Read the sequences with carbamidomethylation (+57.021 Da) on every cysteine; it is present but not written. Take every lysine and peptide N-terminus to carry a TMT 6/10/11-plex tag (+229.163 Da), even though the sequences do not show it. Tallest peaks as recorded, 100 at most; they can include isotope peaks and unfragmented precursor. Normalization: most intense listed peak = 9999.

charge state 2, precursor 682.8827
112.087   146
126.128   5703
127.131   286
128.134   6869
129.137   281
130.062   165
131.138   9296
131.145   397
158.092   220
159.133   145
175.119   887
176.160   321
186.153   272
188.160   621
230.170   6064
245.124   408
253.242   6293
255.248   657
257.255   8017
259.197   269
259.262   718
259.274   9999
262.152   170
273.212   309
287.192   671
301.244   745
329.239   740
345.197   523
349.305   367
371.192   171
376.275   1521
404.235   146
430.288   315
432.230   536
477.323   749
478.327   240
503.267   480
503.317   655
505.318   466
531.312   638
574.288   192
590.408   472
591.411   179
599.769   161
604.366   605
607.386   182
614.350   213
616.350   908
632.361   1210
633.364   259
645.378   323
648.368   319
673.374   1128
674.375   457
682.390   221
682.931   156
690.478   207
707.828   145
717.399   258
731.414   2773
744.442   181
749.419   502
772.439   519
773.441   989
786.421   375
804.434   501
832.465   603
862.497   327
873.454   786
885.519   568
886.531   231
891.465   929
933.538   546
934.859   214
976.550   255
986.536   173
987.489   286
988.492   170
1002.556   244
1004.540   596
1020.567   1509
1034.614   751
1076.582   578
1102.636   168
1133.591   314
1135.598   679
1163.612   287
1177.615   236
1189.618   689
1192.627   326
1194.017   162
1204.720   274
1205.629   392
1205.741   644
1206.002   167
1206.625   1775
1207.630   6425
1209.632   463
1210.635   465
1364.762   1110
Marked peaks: 175.119 is y_1 +R | 262.152 is y_2 +S | 648.368 is y_6 | 749.419 is y_7 +T | 862.497 is y_8 +I | 933.538 is y_9 +A | 1020.567 is y_10 +S | 345.197 is b_1 +D | 432.230 is b_2 +S | 503.267 is b_3 +A | 616.350 is b_4 +I | 717.399 is b_5 +T | 804.434 is b_6 +S | 891.465 is b_7 +S | 1004.540 is b_8 +I | 158.092 is y_1-NH3 | 245.124 is y_2-NH3 | 731.414 is y_7-H2O | 1002.556 is y_10-H2O | 786.421 is b_6-H2O | 873.454 is b_7-H2O | 986.536 is b_8-H2O | 404.235 is a_2 | 976.550 is a_8 | 1364.762 is p | 112.087 is imm. R-NH3 | 230.170 is intact tag | 126.128 is tag reporter | 127.131 is tag reporter | 128.134 is tag reporter | 129.137 is tag reporter | 131.138 is tag reporter | 131.145 is tag reporter
Candidate sequences:
  DSAITSSIVSR (prob. 99%)
Modified residues: only the fixed ones
Precursor mass error: -0.1 ppm
Bonds covered: 10 of 10
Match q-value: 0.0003
Species: Mytilus galloprovincialis
Observed mass: 1363.751 Da
Likely also present: VTNEVITK/2 at m/z 681.42, with 376.275 is y_1 | 430.288 is b_2 | 477.323 is y_2 | 590.408 is y_3 | 673.374 is b_4 | 772.439 is b_5 | 885.519 is b_6

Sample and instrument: The biological material was derived from Mytilus galloprovincialis. Gill proteins extracted in urea/thiourea/CHAPS, pooled (4 gills), acetone-precipitated, reduced, alkylated, trypsin-digested, TMT6plex-labelled, high-pH reversed-phase fractionated (8 fractions); nanoLC-MS/MS on an LTQ Orbitrap Elite. Sample details: run type: fraction series; material: gills; mixed conditions: control, solvent control (acetone) and TDCPP 10 µg/L at 7 and 28 days; extract: high pH reversed-phase peptide fraction; fraction: fraction 4. Proteins were cut into peptides with trypsin. Spectrometer: LTQ Orbitrap Elite.